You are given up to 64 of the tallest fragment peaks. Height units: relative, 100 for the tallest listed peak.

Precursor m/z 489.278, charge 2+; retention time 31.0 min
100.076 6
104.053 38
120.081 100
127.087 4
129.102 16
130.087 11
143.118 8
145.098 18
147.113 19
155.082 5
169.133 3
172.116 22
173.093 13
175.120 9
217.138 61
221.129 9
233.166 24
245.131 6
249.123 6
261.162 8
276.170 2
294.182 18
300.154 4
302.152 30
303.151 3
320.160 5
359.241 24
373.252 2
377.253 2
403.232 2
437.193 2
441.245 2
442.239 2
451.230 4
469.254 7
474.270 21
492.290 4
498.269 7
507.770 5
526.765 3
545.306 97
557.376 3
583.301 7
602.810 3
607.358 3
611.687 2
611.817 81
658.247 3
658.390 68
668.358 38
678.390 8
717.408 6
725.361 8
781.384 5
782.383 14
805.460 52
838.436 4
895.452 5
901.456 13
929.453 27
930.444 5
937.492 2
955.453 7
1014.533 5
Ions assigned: 175.120: y1 +R; 359.241: y3 +LA; 474.270: y4 +D; 545.306: y5 +A; 658.390: y6 +L; 805.460: y7 +F; 403.232: y7²⁺; 173.093: b2 +AT; 320.160: b3 +F; 155.082: b2-H2O; 302.152: b3-H2O; 145.098: a2; 221.129: internal TF-CO; 233.166: internal FL-CO; 249.123: internal TF; 261.162: internal FL; 300.154: internal LAD; 120.081: imm F
First choice: ATFLADLAR (almost certain)
Theoretical neutral mass: 976.5342 Da
Matched intensity: 50%
Backbone bonds with an ion: 6 of 8
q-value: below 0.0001
Protein: Phosphoesterase (DVU_0660, Q72EB8)
Residues: 18-26
Observed mass: 976.541 Da
Stretches of unproven order: A1-T2, L7-A8

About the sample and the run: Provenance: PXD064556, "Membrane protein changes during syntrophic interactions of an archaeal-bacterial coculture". Species in the dataset: Nitratidesulfovibrio vulgaris str. Hildenborough and Methanococcus maripaludis S2. Sample conditions: material: whole cells; medium: CCMA medium, anaerobic, 37 °C; time: stationary phase. Digest: trypsin. Instrument = Orbitrap Exploris 480; fragmentation = HCD.